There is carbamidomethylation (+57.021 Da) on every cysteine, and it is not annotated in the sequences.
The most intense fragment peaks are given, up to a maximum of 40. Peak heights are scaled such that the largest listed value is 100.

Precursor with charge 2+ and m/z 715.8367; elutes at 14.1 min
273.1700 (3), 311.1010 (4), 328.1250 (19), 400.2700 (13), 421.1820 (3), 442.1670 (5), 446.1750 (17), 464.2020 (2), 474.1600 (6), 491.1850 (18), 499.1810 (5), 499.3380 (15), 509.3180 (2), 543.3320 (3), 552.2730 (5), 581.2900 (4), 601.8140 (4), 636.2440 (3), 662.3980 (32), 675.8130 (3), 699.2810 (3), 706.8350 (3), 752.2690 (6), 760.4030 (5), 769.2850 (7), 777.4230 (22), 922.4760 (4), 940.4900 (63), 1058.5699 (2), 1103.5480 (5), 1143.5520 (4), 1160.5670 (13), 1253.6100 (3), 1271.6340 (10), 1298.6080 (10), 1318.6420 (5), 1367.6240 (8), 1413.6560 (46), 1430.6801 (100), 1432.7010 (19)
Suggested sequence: [Formyl]-NQGYYDYVKPR
Posterior probability: 85%
PTMs: formylation on the N-terminus; Elemental formula: C65H91N17O20; Monoisotopic mass: 1429.6626 Da; Bonds covered: 7 of 10; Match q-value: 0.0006; Source protein: 2-oxoglutarate dehydrogenase complex component E1 (Ogdh, Q60597); Taxon: Mus musculus; Observed mass: 1429.659 Da; Order taken from the database: N1-Q2, K9-R11
Labelled peaks: y3 (400.2700); y4 (499.3380); y5 (662.3980); y6 (777.4230); y7 (940.4900); y8 (1103.5480); y8²⁺ (552.2730); y9 (1160.5670); b3 (328.1250); b4 (491.1850); b6 (769.2850); y6-NH3 (760.4030); y7-H2O (922.4760); y9-NH3 (1143.5520); b3-NH3 (311.1010); b4-NH3 (474.1600); b5-H2O (636.2440); p-H2O²⁺ (706.8350); int(GYYD) (499.1810)

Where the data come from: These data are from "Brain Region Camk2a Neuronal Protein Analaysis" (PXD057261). This sample is of Mus musculus origin. Experimental condition: extract: BONCAT-labelled protein enrichment (DBCO beads). Proteolysis: trypsin. Measurements were performed with timsTOF Pro as the instrument.